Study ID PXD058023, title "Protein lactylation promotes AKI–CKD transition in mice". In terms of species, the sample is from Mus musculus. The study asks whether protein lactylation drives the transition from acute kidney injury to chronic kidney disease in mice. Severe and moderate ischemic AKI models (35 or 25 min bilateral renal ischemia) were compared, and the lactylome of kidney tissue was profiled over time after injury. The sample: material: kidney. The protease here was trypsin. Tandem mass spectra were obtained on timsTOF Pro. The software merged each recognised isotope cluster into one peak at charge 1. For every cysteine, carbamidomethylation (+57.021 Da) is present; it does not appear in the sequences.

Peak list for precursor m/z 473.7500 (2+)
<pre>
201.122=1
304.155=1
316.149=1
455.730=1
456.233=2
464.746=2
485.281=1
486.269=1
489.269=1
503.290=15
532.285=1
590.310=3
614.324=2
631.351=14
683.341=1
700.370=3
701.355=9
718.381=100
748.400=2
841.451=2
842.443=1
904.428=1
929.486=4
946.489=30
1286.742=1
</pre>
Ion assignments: y(3) 503.290 | y(4) 631.351 | y(5) 718.381 | b(3) 316.149 | y(3)-H2O 485.281 | y(3)-NH3 486.269 | y(4)-NH3 614.324 | y(5)-H2O 700.370 | y(5)-NH3 701.355 | a(2) 201.122 | p-H2O^2+ 464.746 | p 946.489
What it could be:
1. DISQNK[hydroxyisobutyryl]R (90%)
PTMs: hydroxyisobutyrylation on K6
Formula: C38H67N13O15
Monoisotopic mass: 945.4880 Da
Backbone bonds with an ion: 3 of 6
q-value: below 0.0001
Precursor neutral mass: 945.485 Da
Stretches of unproven order: D1-I2, N5-R7